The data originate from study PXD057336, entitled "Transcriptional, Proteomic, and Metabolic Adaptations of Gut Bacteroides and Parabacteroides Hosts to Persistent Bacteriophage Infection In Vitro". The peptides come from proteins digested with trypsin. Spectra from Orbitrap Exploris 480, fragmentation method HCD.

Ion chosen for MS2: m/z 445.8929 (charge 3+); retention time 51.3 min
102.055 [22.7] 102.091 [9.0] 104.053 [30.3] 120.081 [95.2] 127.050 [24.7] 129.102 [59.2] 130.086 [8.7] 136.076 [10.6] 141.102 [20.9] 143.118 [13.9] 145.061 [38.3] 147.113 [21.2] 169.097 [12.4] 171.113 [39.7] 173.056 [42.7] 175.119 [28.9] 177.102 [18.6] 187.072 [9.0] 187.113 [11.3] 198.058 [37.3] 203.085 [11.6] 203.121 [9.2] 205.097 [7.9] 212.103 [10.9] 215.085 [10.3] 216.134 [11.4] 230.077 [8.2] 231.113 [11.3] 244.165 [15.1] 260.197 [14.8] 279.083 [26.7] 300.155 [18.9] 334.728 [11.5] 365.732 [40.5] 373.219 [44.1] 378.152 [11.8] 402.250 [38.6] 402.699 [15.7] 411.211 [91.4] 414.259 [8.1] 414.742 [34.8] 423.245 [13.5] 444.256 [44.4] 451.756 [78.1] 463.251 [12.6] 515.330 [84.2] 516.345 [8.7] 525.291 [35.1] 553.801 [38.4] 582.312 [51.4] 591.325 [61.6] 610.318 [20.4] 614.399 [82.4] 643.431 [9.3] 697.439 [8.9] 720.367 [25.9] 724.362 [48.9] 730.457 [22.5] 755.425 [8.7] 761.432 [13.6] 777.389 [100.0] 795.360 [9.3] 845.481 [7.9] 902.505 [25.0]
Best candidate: DGGGFGDSKINIR (secure)
PTMs: none; Calculated monoisotopic mass: 1334.6579 Da; Precursor error: -0.8 ppm; Bond coverage: 10 of 12
Peak annotations: 120.081: Imm-F | 145.061: a2 | 173.056: b2 | 175.119: y1 | 230.077: b3 | 365.732: y6++ | 402.250: y3 | 423.245: y7++ | 451.756: y8++ | 515.330: y4 | 525.291: y9++ | 553.801: y10++ | 582.312: y11++ | 643.431: y5 | 730.457: y6 | 845.481: y7 | 902.505: y8